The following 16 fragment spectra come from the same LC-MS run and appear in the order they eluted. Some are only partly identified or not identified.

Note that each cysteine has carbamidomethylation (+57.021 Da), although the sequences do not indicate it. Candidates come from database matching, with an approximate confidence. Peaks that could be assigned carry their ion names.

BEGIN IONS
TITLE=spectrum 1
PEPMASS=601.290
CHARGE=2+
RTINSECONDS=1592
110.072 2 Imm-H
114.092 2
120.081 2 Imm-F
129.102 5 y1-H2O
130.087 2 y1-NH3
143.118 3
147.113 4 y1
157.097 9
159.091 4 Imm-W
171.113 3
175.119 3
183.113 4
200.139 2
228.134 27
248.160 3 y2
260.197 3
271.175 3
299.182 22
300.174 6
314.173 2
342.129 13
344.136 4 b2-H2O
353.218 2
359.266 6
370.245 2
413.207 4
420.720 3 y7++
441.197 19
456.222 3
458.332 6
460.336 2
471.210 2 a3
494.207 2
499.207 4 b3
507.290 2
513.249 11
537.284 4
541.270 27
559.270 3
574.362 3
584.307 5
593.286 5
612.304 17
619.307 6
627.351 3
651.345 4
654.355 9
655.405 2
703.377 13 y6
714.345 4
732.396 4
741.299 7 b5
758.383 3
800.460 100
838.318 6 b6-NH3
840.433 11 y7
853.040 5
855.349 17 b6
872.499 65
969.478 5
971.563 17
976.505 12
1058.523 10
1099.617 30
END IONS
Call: (fo)-FWHNQNVTK
Match confidence: 35%

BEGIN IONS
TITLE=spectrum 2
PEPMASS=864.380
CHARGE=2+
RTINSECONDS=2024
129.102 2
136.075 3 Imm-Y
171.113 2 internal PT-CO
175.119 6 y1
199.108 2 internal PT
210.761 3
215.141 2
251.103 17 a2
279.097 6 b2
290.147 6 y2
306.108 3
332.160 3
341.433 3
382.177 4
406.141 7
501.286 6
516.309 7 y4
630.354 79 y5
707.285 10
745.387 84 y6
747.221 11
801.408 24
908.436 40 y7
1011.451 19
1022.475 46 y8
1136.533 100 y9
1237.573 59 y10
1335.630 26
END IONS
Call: DYDPTNNYN(deam)NLLDR
Match confidence: 90%
Runners-up: DYDPTNNYNN(deam)LLDR (5%)
Same sequence; the site is what is uncertain.
Modifications: deamidation on N9
Elemental formula: C73H106N20O29
Theoretical neutral mass: 1726.7435 Da
Bond coverage: 10 of 13
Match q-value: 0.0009
From protein: Photosystem I P700 chlorophyll a apoprotein A1 (psaA, P12154)

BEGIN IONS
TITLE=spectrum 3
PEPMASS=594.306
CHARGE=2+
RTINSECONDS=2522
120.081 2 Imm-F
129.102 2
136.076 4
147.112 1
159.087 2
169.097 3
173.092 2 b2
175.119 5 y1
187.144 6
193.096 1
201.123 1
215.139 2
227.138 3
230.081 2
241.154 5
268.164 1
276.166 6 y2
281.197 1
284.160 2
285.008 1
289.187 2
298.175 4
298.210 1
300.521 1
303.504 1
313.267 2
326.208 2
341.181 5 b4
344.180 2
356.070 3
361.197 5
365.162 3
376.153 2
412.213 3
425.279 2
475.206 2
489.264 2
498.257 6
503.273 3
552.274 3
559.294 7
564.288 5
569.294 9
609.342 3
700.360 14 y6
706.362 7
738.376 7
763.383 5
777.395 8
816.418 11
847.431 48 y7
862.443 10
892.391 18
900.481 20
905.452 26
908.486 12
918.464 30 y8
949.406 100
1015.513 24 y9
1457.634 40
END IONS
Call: TAPAFVD(-h2o)LDTR
Match confidence: 45%
Runners-up: TAPAFVDLD(-h2o)TR (45%)
Same sequence; the site is what is uncertain.

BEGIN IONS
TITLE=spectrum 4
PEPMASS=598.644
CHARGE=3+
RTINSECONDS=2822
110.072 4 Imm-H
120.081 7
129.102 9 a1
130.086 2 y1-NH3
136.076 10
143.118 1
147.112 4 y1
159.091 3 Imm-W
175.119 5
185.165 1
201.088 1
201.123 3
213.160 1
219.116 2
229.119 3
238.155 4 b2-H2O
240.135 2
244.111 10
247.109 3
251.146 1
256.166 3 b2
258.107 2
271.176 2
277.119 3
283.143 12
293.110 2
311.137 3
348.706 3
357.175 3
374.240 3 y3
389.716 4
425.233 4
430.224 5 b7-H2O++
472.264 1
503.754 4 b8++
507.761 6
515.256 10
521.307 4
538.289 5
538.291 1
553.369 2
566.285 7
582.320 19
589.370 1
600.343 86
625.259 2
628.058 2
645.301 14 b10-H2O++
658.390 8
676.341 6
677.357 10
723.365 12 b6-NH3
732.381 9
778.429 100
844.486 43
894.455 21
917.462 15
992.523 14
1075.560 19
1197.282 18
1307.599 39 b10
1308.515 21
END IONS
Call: (fo)-KVQEVQHEWDLLNK
Match confidence: 20%
Runners-up: K(fo)VQEVQHEWDLLNK (15%)
Same sequence; the site is what is uncertain.

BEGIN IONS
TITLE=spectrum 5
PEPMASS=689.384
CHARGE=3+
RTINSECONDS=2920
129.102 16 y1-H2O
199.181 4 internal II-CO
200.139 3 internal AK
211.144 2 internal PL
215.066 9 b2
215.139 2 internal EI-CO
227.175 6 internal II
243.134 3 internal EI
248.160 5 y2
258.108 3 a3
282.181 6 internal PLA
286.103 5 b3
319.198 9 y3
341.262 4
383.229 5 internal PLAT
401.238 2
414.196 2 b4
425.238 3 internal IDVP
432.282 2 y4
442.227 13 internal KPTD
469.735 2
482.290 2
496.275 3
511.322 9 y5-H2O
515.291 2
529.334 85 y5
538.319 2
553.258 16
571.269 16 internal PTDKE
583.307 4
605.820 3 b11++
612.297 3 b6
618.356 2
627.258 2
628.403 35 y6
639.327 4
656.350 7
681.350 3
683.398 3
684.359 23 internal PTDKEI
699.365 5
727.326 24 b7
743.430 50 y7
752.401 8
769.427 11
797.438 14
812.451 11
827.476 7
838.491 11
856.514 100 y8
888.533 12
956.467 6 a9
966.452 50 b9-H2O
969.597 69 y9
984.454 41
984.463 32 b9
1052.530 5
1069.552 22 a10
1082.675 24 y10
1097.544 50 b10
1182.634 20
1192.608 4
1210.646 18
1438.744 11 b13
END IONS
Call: (fo)-GEAKPTDKEIIIDVPLATK
Match confidence: 85%
Modifications: formylation on the N-terminus
Elemental formula: C92H156N22O31
Theoretical neutral mass: 2065.1307 Da
Bond coverage: 14 of 18
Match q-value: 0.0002
From protein: Photosystem I reaction center subunit III, chloroplastic (PSAF, P12356)

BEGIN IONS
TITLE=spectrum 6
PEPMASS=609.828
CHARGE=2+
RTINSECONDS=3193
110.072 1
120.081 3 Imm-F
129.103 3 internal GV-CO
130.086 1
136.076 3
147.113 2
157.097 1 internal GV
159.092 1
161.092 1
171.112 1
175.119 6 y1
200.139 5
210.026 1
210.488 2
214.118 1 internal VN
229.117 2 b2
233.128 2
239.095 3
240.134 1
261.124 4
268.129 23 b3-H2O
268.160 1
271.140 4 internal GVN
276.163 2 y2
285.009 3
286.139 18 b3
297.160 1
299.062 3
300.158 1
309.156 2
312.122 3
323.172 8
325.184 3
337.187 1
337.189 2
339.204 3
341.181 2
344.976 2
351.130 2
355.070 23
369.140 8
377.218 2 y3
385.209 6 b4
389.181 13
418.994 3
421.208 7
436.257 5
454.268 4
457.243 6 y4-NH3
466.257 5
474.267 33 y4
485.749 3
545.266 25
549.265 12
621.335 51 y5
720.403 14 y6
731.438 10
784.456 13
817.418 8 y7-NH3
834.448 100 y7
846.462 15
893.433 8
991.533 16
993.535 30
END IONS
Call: (fo)-VTGVNVFPTTR
Match confidence: 90%
Modifications: formylation on the N-terminus
Elemental formula: C54H87N15O17
Theoretical neutral mass: 1217.6404 Da
Bond coverage: 9 of 10
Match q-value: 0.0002
From protein: Flagellar associated protein (CHLRE_02g081050v5, A0A2K3E0J7)

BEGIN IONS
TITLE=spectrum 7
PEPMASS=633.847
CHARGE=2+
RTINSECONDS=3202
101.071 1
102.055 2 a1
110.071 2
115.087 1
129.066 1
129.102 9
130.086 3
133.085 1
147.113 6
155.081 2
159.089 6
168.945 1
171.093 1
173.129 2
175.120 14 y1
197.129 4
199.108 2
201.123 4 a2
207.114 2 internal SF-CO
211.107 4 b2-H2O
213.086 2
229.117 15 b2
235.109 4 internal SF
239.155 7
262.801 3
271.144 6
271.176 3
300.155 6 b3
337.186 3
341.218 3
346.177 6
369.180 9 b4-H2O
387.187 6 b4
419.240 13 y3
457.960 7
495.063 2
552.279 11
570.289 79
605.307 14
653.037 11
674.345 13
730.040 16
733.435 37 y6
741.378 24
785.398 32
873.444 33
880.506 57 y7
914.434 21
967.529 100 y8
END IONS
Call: (fo)-TVASFVSKPFR
Match confidence: 85%
Modifications: formylation on the N-terminus
Elemental formula: C59H91N15O16
Theoretical neutral mass: 1265.6768 Da
Bond coverage: 6 of 10
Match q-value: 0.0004
From protein: Uridine 5'-monophosphate synthase (CHLRE_01g048950v5, A0A2K3E7W9)

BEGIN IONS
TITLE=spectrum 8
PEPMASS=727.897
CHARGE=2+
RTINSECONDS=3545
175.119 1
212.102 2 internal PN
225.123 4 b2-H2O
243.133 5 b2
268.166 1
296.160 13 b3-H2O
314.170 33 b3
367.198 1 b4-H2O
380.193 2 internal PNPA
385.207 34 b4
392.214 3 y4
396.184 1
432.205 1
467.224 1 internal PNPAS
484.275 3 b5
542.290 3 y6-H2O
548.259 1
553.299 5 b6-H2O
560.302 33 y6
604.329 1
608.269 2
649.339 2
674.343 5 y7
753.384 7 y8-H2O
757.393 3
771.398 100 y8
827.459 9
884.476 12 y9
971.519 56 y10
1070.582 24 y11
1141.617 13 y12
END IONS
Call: (fo)-LTAAVSLPNPASSAK
Match confidence: 85%
Modifications: formylation on the N-terminus
Elemental formula: C63H107N17O22
Theoretical neutral mass: 1453.7777 Da
Bond coverage: 9 of 14
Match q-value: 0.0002
From protein: Uncharacterized protein (CHLRE_01g013700v5, A8HPF4)

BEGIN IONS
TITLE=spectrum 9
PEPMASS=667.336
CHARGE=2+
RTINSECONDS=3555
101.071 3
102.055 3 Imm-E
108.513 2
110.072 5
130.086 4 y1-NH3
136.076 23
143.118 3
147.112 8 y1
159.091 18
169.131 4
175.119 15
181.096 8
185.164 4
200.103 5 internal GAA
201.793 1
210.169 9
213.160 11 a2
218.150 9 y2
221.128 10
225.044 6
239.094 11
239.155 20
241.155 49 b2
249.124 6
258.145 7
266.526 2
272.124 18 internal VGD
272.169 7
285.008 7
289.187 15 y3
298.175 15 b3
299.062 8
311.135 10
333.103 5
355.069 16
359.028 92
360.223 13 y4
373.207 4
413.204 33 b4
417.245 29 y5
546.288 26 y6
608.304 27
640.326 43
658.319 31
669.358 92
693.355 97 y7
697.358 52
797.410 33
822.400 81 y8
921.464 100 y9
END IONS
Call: (fo)-LVGDVEFEGAAAK
Match confidence: 85%
Modifications: formylation on the N-terminus
Elemental formula: C59H92N14O21
Theoretical neutral mass: 1332.6561 Da
Bond coverage: 11 of 12
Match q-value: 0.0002
From protein: Uncharacterized protein (CHLRE_03g182450v5, A8JH65)

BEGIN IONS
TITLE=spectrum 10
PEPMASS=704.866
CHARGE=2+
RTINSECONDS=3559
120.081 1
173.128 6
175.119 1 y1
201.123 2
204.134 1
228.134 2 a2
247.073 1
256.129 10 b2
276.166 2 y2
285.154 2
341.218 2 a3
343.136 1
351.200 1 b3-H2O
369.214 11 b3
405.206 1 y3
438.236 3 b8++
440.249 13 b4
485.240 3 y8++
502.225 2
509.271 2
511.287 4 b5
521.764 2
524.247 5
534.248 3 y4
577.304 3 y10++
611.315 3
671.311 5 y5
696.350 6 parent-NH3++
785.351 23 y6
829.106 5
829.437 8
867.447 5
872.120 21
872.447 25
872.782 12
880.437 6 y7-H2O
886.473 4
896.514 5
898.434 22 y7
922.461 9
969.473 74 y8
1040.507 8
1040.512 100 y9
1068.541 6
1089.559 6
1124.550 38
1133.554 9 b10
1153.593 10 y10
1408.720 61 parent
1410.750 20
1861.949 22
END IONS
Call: (fo)-NLLAALNHEETR
Match confidence: 80%

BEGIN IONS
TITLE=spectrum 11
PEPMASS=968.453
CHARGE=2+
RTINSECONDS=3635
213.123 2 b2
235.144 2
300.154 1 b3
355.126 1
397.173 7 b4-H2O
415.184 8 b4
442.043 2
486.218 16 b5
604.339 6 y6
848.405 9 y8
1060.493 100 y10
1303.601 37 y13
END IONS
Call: (fo)-LASDAFGSVPDEDAATSVR
Match confidence: 40%

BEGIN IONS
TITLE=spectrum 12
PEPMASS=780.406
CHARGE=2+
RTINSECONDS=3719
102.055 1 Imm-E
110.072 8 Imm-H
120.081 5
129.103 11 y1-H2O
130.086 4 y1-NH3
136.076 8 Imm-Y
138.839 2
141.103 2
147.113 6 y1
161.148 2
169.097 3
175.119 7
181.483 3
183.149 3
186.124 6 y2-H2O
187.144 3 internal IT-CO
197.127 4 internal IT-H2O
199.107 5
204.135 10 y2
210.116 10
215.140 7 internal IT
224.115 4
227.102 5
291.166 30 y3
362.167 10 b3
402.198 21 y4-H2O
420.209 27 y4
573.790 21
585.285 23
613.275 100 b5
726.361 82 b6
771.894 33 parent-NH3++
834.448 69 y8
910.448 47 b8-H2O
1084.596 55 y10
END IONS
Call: (fo)-YGLNHITTLVESGK
Match confidence: 90%
Modifications: formylation on the N-terminus
Elemental formula: C69H110N18O23
Theoretical neutral mass: 1558.7991 Da
Bond coverage: 8 of 13
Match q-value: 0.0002
From protein: 60S ribosomal protein L7a (CHLRE_12g529651v5, A0A2K3D4Q4)

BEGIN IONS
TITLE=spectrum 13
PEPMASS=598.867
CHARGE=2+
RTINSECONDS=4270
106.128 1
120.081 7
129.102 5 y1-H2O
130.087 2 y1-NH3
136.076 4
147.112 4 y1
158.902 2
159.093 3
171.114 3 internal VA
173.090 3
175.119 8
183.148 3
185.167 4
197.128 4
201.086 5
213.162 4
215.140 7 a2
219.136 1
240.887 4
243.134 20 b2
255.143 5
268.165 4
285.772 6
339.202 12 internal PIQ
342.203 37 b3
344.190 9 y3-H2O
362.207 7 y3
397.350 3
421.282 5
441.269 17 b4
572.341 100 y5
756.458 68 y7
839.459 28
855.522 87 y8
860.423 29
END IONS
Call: (fo)-TIVVALPIQSK
Match confidence: 90%
Modifications: formylation on the N-terminus
Elemental formula: C55H97N13O16
Theoretical neutral mass: 1195.7176 Da
Bond coverage: 6 of 10
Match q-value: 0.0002

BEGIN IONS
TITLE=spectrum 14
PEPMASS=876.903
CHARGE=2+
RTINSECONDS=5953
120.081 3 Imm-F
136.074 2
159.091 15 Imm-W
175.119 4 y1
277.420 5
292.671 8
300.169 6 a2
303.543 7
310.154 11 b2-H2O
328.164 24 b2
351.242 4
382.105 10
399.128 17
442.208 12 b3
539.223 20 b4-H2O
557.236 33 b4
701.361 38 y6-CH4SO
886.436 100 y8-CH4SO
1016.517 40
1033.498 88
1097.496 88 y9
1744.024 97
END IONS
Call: (fo)-LWNDVFNASQDM(ox)LR
Match confidence: 35%

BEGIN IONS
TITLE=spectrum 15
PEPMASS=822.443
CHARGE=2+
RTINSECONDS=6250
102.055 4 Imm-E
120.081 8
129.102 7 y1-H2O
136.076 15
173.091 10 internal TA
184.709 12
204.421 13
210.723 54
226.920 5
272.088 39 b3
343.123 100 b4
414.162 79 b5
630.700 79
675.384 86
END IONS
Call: (fo)-GGEAALTAVETATLLAK
Match confidence: 40%

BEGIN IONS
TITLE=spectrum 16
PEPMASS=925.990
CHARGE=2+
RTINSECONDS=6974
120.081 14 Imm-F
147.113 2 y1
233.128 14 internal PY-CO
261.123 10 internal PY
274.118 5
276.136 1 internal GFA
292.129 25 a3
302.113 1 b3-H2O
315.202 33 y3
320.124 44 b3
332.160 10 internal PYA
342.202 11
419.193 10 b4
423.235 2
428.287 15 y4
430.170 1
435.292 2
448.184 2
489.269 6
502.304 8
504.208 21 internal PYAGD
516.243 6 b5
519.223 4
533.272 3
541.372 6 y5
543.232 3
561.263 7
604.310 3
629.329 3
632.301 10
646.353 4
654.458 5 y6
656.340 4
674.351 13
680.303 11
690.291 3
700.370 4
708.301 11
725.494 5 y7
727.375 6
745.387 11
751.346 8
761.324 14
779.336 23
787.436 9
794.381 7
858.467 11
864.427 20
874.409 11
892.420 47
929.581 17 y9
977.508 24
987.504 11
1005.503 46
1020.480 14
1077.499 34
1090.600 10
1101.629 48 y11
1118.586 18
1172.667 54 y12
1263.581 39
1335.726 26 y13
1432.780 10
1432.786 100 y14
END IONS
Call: (fo)-SGFVPYAGDGFALLLPAK
Match confidence: 85%
Modifications: formylation on the N-terminus
Elemental formula: C89H131N19O24
Theoretical neutral mass: 1849.9614 Da
Bond coverage: 12 of 17
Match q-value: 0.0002
From protein: Oxygen-evolving enhancer protein 2, chloroplastic (PSBP, P11471)

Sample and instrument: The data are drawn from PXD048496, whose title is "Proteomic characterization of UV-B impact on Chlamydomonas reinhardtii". The sample derives from Chlamydomonas reinhardtii. Conditions of this sample: material: cells, membrane-enriched pellet; treatment: UV-B; time: 16 h; medium: High Salt Medium. Digested with trypsin. The mass spectrometer used for acquisition was Q Exactive HF.